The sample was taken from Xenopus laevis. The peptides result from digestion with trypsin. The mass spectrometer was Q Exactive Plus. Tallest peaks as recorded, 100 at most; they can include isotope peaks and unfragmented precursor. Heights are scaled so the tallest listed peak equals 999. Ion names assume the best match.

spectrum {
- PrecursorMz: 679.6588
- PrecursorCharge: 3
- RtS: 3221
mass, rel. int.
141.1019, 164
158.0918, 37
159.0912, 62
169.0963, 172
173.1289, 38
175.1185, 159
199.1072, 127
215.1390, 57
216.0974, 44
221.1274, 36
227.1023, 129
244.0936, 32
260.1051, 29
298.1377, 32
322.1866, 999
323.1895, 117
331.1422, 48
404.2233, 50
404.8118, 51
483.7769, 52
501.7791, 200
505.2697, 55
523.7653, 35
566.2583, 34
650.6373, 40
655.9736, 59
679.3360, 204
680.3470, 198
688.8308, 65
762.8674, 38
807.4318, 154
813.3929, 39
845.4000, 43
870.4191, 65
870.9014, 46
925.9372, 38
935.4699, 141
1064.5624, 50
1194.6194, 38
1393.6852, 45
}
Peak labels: 175.1185 [y1 +R], 322.1866 [y2 +F], 566.2583 [y4 +ED], 807.4318 [y6 +KL], 404.2233 [y6++], 1393.6852 [y11], 762.8674 [y12++ +M], 813.3929 [y13++ +T], 870.4191 [y14++ +N], 655.9736 [y16+++ +PE], 169.0963 [b2 +AP], 298.1377 [b3 +E], 158.0918 [y1-NH3], 523.7653 [y8-NH3++], 688.8308 [y11-NH3++], 925.9372 [y15-H2O++], 141.1019 [a2], 199.1072 [internal PE-CO], 216.0974 [internal NT], 227.1023 [internal PE], 244.0936 [internal EN], 260.1051 [internal MQ], 331.1422 [internal MQA], 323.1895 [y2 13C]
Matches:
1. APENTMQAMQQKLEDFR (99%)
Modified residues: none
Intensity explained: 67%
Bonds covered: 10 of 16
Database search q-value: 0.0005
Observed mass: 2035.955 Da
Order not fixed by the main ion series: Q7-Q11, K12-L13, E14-D15